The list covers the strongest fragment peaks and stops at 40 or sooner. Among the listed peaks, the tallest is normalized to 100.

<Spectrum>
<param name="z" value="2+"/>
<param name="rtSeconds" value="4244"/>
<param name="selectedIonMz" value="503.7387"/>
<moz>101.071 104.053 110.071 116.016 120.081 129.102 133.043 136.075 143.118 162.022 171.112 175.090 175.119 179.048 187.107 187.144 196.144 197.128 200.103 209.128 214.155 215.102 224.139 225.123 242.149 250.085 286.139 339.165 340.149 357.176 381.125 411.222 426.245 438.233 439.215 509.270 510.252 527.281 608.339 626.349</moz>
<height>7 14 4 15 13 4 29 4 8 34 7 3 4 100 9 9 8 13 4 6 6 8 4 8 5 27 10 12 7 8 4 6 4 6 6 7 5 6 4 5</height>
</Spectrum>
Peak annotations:
  179.048 y1
  250.085 y2
  381.125 y3
  242.149 b2
  357.176 b3
  527.281 b5
  626.349 b6
  224.139 b2-18
  225.123 b2-17
  339.165 b3-18
  340.149 b3-17
  438.233 b4-18
  439.215 b4-17
  509.270 b5-18
  510.252 b5-17
  608.339 b6-18
  101.071 a1
  214.155 a2
  143.118 int. VA-28
  171.112 int. VA
  187.107 int. DV-28
  215.102 int. DV
  286.139 int. DVA
  104.053 M immonium
  133.043 C(cam) immonium
Peptide: QLDVAVMAC(cam)
Conf.: 99%
Modifications: carbamidomethylation on C9
Chemical formula: C41H71N11O14S2
Theoretical neutral mass: 1005.4623 Da
Cleavages seen: 6 of 8
Precursor neutral mass: 1005.463 Da

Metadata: This one is from Brugia malayi. The sample: material: microfilariae; time: microfilariae; treatment: PNGase F deglycosylation in 18O water; extract: total tryptic peptides (no enrichment). enzyme=trypsin. Run on Q Exactive, fragmented with HCD.